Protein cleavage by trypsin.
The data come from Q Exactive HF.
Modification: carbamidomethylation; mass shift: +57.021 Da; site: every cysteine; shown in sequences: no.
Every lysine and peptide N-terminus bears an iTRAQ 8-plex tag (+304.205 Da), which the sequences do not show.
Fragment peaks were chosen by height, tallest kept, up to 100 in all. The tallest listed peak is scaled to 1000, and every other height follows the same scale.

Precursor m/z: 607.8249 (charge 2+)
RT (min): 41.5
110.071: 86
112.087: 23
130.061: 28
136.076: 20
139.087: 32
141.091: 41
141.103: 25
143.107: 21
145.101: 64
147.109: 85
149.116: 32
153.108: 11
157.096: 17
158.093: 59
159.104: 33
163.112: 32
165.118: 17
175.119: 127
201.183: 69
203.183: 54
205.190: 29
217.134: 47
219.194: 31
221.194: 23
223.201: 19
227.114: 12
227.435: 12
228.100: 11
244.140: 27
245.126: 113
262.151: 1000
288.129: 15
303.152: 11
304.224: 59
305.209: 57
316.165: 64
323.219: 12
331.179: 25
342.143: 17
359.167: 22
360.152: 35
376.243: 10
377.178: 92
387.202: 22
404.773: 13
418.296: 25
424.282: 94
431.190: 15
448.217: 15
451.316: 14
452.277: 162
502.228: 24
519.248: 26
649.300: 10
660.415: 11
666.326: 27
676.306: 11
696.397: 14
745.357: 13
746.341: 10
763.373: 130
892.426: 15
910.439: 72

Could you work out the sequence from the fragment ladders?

From precursor m/z 607.8249 and charge 2+, the neutral mass comes to 1213.635 Da.

From the C-terminus, the y series, with water plus one proton (19.018) as its origin:
y1 175.119: +156.101 = R
y2 262.151: +87.032 = S
y3 377.178: +115.027 = a mass that would fit D
y4 448.217: +71.039 = A
y5 519.248: +71.031 = A
y6 666.326: +147.078 = F
y7 763.373: +97.047 = P
Intact peptide (MH+) less the final y ion: 451.27 = F with the terminal +304.21

The b-ion series, read from the N-terminus, with a start of 1.007 (one proton):
b1 452.277: +451.270 = F with the terminal +304.21
b3 696.397: +244.120 = possibly F + P, or L/I + M

From these steps alone: FPFAA<115.027>SR.

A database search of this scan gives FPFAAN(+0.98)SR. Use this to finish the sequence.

The gap of 115.027 is N(+0.98), calculated 115.027.
The peptide's calculated mass is 1213.640 Da.

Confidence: very high, 99%
Interpreted peaks:
imm R-NH3: 112.087
y1-NH3: 158.093
y1: 175.119
y2-H2O: 244.140
y2-NH3: 245.126
y2: 262.151
int PFA: 316.165
y3-H2O: 359.167
y3-NH3: 360.152
y3: 377.178
int PFAA: 387.202
a1: 424.282
y4-NH3: 431.190
y4: 448.217
b1: 452.277
y5-NH3: 502.228
y5: 519.248
y6-NH3: 649.300
y6: 666.326
b3: 696.397
y7-H2O: 745.357
y7-NH3: 746.341
y7: 763.373